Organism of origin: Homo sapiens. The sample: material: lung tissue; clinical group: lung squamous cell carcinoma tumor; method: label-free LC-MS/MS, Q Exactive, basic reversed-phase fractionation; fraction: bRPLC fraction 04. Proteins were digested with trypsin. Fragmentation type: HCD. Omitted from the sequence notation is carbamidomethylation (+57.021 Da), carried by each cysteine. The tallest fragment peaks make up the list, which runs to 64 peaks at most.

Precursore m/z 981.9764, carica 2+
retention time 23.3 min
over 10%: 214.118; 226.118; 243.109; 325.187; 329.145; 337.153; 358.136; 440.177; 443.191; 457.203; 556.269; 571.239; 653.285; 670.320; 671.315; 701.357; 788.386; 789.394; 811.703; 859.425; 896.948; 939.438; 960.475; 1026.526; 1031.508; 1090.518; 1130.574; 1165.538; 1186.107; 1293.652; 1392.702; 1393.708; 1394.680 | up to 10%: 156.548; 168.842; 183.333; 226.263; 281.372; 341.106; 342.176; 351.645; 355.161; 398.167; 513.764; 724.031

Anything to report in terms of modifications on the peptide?
Yes, this peptide has carbamylation on the N-terminus.

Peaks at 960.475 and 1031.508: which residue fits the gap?
Taking the difference yields 71.033, in agreement with alanine (A), residue mass 71.037.

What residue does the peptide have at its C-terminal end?
K = lysine.

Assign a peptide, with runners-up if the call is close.
#1 [+43.0058]-AVDNQVYVATASPARDDK [0.99]

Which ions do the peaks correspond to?
y6: 701.36
y7: 788.39
y8: 859.43
y9: 960.48
y10: 1031.51
y11: 1130.57
y12: 1293.65
y13: 1392.70
b2: 214.12
b3: 329.15
b4: 443.19
b5: 571.24
b6: 670.32
b6-NH3: 653.29
int(NQ): 243.11
int(NQV): 342.18
int(DNQ): 358.14
int(VDNQ): 457.20